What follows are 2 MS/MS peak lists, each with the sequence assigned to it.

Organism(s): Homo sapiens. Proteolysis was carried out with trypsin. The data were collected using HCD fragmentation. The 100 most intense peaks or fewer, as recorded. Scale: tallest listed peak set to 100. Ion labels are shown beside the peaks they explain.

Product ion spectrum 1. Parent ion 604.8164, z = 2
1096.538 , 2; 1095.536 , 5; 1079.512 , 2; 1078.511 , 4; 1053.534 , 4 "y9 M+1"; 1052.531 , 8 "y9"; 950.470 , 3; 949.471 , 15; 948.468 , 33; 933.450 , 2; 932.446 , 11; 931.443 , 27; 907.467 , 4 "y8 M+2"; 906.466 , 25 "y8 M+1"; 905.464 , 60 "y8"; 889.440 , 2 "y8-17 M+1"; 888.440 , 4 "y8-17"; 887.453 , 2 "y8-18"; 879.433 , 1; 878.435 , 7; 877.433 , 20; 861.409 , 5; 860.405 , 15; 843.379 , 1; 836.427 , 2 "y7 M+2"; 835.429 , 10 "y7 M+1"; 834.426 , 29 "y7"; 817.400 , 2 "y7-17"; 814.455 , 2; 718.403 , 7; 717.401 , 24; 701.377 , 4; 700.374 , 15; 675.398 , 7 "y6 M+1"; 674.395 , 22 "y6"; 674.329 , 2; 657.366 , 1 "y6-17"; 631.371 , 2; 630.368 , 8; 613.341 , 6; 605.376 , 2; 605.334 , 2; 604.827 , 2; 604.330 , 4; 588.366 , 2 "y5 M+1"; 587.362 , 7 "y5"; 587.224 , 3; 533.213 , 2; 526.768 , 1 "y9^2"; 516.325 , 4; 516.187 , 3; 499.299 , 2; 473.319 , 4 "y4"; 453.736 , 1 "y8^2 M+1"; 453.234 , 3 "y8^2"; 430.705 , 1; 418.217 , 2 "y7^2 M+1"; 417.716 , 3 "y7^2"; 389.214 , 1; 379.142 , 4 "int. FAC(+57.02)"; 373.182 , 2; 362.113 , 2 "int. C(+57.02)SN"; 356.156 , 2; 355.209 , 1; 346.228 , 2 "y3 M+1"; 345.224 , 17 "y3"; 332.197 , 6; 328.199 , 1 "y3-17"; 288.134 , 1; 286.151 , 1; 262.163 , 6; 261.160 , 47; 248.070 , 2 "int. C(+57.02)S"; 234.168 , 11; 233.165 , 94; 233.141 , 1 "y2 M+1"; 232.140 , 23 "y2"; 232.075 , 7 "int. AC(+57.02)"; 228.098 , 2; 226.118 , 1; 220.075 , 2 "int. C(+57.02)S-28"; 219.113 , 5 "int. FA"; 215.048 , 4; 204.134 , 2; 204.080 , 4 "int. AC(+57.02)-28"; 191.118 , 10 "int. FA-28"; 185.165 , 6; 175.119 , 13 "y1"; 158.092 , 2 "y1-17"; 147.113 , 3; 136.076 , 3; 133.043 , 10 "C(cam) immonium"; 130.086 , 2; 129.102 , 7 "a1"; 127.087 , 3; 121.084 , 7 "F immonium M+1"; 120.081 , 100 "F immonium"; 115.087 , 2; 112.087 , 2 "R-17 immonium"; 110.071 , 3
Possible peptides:
  (+43.01)-LFAC(+57.02)SNKIGR, probability 0.99
Bond coverage: 9 of 9

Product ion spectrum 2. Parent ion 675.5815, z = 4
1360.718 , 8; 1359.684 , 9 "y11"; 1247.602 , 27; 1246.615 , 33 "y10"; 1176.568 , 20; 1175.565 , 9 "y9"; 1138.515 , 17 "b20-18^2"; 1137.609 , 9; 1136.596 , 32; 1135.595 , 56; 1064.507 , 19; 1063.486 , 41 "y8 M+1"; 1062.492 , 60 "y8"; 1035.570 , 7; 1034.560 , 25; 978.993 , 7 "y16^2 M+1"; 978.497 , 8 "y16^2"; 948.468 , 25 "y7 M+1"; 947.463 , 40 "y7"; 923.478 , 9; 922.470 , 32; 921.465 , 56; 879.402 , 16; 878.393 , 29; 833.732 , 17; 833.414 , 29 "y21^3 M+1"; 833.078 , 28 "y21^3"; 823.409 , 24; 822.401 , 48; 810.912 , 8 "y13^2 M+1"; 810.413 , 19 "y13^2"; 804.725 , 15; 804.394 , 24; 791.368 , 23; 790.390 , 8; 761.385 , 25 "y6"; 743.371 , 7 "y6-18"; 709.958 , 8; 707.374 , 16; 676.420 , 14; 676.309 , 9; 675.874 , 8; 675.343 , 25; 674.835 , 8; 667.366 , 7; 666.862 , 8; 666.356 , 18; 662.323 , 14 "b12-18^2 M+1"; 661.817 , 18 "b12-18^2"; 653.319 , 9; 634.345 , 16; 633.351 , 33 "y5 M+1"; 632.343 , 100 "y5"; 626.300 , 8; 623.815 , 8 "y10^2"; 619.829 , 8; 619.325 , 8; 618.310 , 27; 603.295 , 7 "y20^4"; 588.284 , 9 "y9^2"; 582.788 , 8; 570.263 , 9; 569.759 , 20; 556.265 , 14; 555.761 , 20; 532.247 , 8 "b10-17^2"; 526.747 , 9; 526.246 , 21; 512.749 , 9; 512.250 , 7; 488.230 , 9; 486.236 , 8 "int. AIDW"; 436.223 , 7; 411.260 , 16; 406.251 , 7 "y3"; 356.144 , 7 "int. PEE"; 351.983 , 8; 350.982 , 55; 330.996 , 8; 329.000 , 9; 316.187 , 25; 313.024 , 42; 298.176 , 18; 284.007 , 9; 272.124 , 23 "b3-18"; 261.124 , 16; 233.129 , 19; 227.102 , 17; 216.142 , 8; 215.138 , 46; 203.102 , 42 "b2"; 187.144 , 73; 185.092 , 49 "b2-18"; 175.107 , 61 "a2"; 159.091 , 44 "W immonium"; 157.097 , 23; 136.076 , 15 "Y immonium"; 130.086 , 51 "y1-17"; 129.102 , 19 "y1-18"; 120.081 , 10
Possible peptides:
  TTSPEEVHAQPYIAIDWEPEMKK, probability 0.99
Bond coverage: 12 of 22